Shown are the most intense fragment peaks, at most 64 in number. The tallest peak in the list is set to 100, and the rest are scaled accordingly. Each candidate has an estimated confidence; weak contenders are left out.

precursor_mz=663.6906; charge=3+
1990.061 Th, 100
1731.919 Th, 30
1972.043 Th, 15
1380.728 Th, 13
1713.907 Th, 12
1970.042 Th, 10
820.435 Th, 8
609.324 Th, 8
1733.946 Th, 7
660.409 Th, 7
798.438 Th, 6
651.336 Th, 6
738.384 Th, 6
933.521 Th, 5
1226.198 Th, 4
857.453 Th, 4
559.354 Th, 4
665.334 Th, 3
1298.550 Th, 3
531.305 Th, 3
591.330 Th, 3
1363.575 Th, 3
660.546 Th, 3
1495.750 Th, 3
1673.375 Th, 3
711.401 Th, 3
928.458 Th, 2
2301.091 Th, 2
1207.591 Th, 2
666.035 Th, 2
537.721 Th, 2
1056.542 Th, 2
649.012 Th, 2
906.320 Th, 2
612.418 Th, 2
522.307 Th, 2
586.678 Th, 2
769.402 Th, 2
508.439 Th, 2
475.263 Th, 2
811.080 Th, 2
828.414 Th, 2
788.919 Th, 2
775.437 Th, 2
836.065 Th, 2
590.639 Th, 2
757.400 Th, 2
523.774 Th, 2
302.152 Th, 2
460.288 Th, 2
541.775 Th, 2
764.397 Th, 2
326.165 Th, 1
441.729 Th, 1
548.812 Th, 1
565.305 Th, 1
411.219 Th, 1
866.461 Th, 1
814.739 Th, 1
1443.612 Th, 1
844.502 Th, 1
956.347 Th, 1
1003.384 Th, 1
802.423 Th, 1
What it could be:
* (cam)-SLHTLFGDKLC(cam)TVATLR (0.70)
* something unlisted (0.30)
Peak assignments:
1990.061 Th, 100 (none)
1731.919 Th, 30 (y15)
1972.043 Th, 15 (none)
1380.728 Th, 13 (y12)
1713.907 Th, 12 (y15-H2O)
1970.042 Th, 10 (none)
820.435 Th, 8 (y7)
609.324 Th, 8 (b5)
1733.946 Th, 7 (none)
660.409 Th, 7 (y6)
798.438 Th, 6 (none)
651.336 Th, 6 (none)
738.384 Th, 6 (b6-H2O)
933.521 Th, 5 (y8)
1226.198 Th, 4 (none)
857.453 Th, 4 (y15-H2O++)
559.354 Th, 4 (y5)
665.334 Th, 3 (b11++)
1298.550 Th, 3 (none)
531.305 Th, 3 (y9++)
591.330 Th, 3 (b5-H2O)
1363.575 Th, 3 (none)
660.546 Th, 3 (none)
1495.750 Th, 3 (none)
1673.375 Th, 3 (none)
711.401 Th, 3 (none)
928.458 Th, 2 (b8)
2301.091 Th, 2 (none)
1207.591 Th, 2 (none)
666.035 Th, 2 (none)
537.721 Th, 2 (none)
1056.542 Th, 2 (b9)
649.012 Th, 2 (none)
906.320 Th, 2 (none)
612.418 Th, 2 (none)
522.307 Th, 2 (y9-H2O++)
586.678 Th, 2 (none)
769.402 Th, 2 (none)
508.439 Th, 2 (none)
475.263 Th, 2 (none)
811.080 Th, 2 (none)
828.414 Th, 2 (none)
788.919 Th, 2 (y14-H2O++)
775.437 Th, 2 (none)
836.065 Th, 2 (none)
590.639 Th, 2 (none)
757.400 Th, 2 (none)
523.774 Th, 2 (none)
302.152 Th, 2 (none)
460.288 Th, 2 (y4)
541.775 Th, 2 (none)
764.397 Th, 2 (none)
326.165 Th, 1 (none)
441.729 Th, 1 (none)
548.812 Th, 1 (none)
565.305 Th, 1 (none)
411.219 Th, 1 (none)
866.461 Th, 1 (y15++)
814.739 Th, 1 (none)
1443.612 Th, 1 (none)
844.502 Th, 1 (none)
956.347 Th, 1 (none)
1003.384 Th, 1 (none)
802.423 Th, 1 (y7-H2O)

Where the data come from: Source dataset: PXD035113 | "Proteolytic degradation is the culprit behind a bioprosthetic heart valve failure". Sampled organism(s): Homo sapiens. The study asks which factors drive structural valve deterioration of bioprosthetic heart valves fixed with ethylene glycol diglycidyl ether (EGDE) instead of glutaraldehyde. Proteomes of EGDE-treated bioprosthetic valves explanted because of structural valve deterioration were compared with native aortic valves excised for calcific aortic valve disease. Digest: trypsin. The measurements were made on maXis.